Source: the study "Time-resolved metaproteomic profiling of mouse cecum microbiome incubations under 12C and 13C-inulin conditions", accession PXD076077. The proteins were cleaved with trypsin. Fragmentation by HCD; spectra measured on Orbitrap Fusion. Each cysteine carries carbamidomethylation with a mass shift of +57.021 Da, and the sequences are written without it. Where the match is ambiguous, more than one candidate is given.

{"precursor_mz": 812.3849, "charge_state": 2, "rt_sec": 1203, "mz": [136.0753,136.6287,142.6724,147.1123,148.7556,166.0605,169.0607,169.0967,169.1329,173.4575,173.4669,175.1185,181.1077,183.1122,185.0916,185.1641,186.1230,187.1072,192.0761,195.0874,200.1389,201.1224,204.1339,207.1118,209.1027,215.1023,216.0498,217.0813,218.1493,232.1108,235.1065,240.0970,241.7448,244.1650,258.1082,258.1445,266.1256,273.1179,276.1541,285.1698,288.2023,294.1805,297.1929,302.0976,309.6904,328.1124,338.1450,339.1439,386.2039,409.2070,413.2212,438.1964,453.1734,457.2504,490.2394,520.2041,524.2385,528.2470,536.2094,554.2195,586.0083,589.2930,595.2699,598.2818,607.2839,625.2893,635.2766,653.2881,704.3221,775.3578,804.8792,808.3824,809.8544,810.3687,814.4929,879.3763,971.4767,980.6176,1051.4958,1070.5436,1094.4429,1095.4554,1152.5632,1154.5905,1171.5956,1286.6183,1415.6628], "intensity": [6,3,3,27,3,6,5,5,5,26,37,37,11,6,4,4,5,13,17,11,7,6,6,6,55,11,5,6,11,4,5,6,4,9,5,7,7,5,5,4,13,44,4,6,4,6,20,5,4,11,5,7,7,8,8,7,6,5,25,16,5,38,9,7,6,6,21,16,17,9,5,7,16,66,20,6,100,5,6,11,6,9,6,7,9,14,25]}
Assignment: AHEDTVPVAN(deam)GEIDR
Certainty: very strong
Modifications: deamidation on N10
Chemical formula: C67H106N20O27
Monoisotopic mass: 1622.7536 Da
Matched intensity: 44%
Bond coverage: 9 of 14
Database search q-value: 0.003
Interpreted peaks:
ion	m/z
y(1)	175.1185
y(5)	589.2930
y(6)	704.3221
y(7)	775.3578
y(9)	971.4767
y(10)	1070.5436
y(11)	1171.5956
y(12)	1286.6183
y(13)	1415.6628
b(2)	209.1027
b(3)	338.1450
b(4)	453.1734
b(5)	554.2195
b(6)	653.2881
y(2)-NH3	273.1179
y(3)-NH3	386.2039
b(5)-H2O	536.2094
b(6)-H2O	635.2766
a(2)	181.1077
a(6)	625.2893
int. TV-H2O	183.1122
int. TV	201.1224
int. DT	217.0813
int. N(deam)GE	302.0976